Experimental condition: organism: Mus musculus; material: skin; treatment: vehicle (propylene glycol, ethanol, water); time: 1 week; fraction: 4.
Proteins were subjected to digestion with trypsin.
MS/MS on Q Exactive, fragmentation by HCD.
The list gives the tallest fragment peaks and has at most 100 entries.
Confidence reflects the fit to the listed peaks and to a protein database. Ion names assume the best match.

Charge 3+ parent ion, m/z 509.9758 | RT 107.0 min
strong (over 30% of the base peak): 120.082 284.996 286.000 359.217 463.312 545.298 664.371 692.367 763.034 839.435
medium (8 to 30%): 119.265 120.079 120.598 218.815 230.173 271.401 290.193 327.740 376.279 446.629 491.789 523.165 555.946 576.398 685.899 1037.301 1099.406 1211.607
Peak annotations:
120.082 Imm-F
230.173 whole tag
359.217 b1
376.279 y1
463.312 y2
545.298 b2
576.398 y3
664.371 a3
692.367 b3
839.435 b4
Proposed peptide: (tmt)-EWFFLISK(tmt) (confidence 0.80); (tmt)-EWFFLLSK(tmt) (confidence 0.15)